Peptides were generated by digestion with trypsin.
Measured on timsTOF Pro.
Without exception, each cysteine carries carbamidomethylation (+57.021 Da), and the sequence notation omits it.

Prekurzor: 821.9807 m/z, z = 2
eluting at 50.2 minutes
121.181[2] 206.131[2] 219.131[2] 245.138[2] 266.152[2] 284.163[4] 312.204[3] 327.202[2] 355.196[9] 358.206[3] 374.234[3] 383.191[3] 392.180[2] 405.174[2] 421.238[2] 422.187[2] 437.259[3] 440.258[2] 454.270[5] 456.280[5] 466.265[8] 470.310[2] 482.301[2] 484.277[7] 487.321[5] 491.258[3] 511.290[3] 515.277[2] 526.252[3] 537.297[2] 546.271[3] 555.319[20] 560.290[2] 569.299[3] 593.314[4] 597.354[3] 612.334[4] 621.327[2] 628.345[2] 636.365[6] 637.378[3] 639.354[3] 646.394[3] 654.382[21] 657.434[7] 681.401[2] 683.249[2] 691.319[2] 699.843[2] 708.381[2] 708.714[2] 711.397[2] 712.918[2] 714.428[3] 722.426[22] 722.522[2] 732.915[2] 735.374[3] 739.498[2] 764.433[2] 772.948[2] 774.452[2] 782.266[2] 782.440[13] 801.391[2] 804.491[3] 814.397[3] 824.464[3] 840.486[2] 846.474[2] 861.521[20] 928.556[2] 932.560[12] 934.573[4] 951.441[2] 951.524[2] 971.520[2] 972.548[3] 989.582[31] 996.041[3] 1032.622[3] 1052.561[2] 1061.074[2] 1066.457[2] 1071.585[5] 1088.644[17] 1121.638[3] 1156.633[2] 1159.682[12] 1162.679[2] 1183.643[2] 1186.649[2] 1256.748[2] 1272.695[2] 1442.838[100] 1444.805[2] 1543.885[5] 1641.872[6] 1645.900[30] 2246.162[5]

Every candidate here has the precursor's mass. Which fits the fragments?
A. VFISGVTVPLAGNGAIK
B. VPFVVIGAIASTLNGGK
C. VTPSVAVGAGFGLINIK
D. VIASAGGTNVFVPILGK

VTPSVAVGAGFGLINIK, option C. Matches (b and y ions) = 2 for A, 2 for B, 17 for C and 1 for D.

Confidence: 99%
Fragment assignments: 1442.838 = y15; 989.582 = y10; 654.382 = b7; 861.521 = y8; 555.319 = b6; 1088.644 = y11; 782.440 = b9; 932.560 = y9; 1159.682 = y12; 355.196 = int. PSVA; 466.265 = b5-H2O; 484.277 = b5; 657.434 = y6; 636.365 = b7-H2O; 456.280 = a5; 1543.885 = y16; 487.321 = y4; 284.163 = int. PSV; 511.290 = int. PSVAVG; 804.491 = y7; 374.234 = y3; 972.548 = y10-NH3; 764.433 = b9-H2O; 266.152 = int. PSV-H2O; 1156.633 = b13; 712.918 = y15-H2O^2; 537.297 = b6-H2O; 327.202 = int. VAVG; 711.397 = b8